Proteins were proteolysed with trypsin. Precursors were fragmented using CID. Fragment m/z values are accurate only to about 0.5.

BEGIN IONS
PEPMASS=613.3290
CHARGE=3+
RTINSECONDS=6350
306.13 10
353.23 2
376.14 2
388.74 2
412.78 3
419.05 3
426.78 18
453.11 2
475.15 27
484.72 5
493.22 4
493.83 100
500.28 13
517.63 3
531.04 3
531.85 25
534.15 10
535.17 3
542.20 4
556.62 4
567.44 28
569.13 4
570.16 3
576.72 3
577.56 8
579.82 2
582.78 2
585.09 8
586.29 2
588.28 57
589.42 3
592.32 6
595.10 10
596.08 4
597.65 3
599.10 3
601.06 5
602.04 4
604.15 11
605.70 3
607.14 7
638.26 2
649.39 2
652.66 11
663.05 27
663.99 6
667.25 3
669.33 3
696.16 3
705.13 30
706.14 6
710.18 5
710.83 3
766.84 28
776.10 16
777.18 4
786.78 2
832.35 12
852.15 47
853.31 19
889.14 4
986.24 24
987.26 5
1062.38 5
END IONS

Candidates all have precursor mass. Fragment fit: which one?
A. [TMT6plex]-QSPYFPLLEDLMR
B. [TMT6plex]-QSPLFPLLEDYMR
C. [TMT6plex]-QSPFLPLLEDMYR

Option A, [TMT6plex]-QSPYFPLLEDLMR. How many b and y ions does each candidate match? 14 for A, 3 for B and 1 for C.

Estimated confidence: firm
Ion assignments: y2 306.13; y3 419.05; b6^2+ 475.15; y8^2+ 493.83; b7^2+ 531.85; y4 534.15; y4 iso1 535.17; b3 542.20; y9^2+ 567.44; b8^2+ 588.28; b9^2+ 652.66; y5 663.05; y5 iso1 663.99; b4 705.13; b4 iso1 706.14; b11^2+ 766.84; y6 776.10; y6 iso1 777.18; b12^2+ 832.35; b5 852.15; b5 iso1 853.31; y7 889.14; y8 986.24; y8 iso1 987.26; b7 1062.38